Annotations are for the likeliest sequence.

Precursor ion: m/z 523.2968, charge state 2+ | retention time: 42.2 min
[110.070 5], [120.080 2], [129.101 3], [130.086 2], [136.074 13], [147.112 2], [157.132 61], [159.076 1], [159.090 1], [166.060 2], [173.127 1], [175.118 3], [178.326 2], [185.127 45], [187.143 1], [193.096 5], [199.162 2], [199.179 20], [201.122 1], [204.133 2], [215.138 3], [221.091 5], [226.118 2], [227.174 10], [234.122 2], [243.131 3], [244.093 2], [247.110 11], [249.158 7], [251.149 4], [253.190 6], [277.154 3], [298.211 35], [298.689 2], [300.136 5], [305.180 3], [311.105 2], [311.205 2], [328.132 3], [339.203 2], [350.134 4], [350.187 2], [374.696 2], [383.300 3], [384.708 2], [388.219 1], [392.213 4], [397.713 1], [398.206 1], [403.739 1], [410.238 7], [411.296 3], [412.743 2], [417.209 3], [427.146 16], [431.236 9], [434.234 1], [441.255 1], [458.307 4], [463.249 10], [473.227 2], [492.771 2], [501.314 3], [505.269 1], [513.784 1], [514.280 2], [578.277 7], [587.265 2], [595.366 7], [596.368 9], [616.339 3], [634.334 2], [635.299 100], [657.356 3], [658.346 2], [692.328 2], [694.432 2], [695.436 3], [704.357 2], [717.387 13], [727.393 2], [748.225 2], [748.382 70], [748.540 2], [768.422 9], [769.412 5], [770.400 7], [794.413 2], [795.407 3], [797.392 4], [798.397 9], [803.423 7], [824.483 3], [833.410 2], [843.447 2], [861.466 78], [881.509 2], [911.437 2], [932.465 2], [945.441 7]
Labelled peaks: {"147.11": "y1+ +K", "204.13": "y2+ +G", "305.18": "y3+ +T", "392.21": "y4+ +S", "463.25": "y5+ +A", "578.28": "y6+ +D", "635.30": "y7+ +G", "748.38": "y8+ +I", "374.70": "y8++", "861.47": "y9+ +L", "431.24": "y9++", "185.13": "b2+ +AI", "298.21": "b3+ +L", "411.30": "b4+ +I", "129.10": "y1-H2O+", "130.09": "y1-NH3+", "843.45": "y9-H2O+", "157.13": "a2+", "383.30": "a4+", "159.08": "int. AS", "199.18": "int. IL-CO", "227.17": "int. IL", "244.09": "int. GDA"}
Likeliest peptide: AILIGDASTGK
Posterior probability: 99%
Modified residues: none
Theoretical neutral mass: 1044.5815 Da
Mass error: -2.4 ppm
Intensity explained: 63%
Bond coverage: 9 of 10
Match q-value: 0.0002
Protein: Small rab GTPase Rab7a (FGENESH: predicted gene_6.158, A0A0K3CFT7)
Species: Rhodotorula toruloides

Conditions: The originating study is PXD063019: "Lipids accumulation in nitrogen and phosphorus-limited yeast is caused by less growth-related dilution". Species in the dataset: Yarrowia lipolytica and Rhodotorula toruloides. Conditions of this sample: strain: IFO0880; material: cells; method: label-free data-dependent acquisition, Orbitrap Fusion Lumos. Protease for the digest: trypsin. Which fragmentation method? HCD.